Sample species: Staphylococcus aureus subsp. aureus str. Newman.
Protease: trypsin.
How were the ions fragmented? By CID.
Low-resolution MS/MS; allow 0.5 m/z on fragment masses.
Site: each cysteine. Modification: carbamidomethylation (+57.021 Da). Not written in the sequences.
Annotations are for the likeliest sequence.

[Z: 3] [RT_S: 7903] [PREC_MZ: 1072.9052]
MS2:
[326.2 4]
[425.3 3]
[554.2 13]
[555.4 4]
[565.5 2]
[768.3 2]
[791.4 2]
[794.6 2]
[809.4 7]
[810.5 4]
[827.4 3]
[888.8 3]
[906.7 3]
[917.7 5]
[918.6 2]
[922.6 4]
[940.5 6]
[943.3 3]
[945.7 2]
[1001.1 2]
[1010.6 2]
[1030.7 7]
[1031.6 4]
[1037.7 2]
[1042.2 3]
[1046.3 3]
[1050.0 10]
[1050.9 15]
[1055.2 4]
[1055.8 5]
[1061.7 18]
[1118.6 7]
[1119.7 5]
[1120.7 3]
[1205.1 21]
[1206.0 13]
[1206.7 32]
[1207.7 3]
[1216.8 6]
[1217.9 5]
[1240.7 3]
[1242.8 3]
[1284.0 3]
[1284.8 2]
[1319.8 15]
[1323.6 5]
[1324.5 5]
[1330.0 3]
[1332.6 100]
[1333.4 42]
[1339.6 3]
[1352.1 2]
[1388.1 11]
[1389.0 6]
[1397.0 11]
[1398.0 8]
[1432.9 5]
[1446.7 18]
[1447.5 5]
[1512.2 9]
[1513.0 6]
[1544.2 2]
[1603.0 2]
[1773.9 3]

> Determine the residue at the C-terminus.
Lysine, written K.

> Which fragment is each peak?
y9+ 917.7 | y10+ +I 1030.7 | y11+ +W 1216.8 | y12+ +L 1330.0 | y16+ 1773.9 | y19++ +PID 1050.0 | y22++ +PLV 1205.1 | y24++ +SA 1284.0 | y25++ +P 1332.6 | y26++ +E 1397.0 | y27++ +V 1446.7 | y28++ +M 1512.2 | b3+ +GHM 326.2 | b4+ +V 425.3 | b5+ +E 554.2 | b8+ +PSA 809.4 | b11+ +PLV 1118.6 | b19++ 1001.1 | y26-H2O++ 1388.1 | b8-H2O+ 791.4 | b5+ 13C 555.4 | b8+ 13C 810.5 | y9+ 13C 918.6 | y10+ 13C 1031.6 | b11+ 13C 1119.7 | y11+ 13C 1217.9

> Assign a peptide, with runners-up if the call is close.
1. GHMVEPSAPLVPIDDDTLLWINSGVATLKK - 99%

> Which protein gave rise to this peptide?
Alanine--tRNA ligase (alaS, A6QHF9), residues 21 to 50.

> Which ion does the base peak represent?
The peak at m/z 1332.6 comes from y25++, that is, the last 25 residues (PSAPLVPIDDDTLLWINSGVATLKK), charge 2+.

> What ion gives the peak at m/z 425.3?
That's b4+ at m/z 425.3, in other words the first 4 residues (GHMV), charge 1+.

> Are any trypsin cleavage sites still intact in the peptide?
1, located after K29.